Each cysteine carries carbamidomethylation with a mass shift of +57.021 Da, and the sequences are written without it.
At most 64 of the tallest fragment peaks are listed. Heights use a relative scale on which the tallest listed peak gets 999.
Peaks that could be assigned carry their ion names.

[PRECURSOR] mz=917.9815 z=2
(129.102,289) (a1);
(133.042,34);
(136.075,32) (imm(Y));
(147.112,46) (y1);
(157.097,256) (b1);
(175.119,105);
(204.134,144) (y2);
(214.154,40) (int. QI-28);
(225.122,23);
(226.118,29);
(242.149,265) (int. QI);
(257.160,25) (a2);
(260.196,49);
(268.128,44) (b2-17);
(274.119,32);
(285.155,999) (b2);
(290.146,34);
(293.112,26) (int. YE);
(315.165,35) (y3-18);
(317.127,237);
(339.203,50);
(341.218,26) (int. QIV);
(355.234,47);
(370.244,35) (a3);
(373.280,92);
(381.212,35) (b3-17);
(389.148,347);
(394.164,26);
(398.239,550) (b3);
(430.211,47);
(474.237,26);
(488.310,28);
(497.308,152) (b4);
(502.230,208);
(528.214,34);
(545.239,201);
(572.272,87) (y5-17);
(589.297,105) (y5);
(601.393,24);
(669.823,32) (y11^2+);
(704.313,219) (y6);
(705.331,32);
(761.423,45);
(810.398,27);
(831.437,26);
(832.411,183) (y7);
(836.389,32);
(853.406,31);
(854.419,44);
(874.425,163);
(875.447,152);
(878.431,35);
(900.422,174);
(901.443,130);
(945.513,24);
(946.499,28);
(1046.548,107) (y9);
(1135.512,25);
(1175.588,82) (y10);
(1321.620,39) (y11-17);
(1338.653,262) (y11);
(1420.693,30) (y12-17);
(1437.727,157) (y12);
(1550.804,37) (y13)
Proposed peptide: [Carbamyl]-IQIVYETLKDQQEGK 99%
Formula: C80H131N21O28 | Monoisotopic mass: 1833.9472 Da | Precursor mass error: +0.7 ppm | From protein: ATP-dependent RNA helicase DDX1 (DDX1, Q92499) | Species: Homo sapiens | Order not shown by the fragments: T7-L8, Q11-E13

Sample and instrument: Biological source: Homo sapiens. Fragmentation | HCD.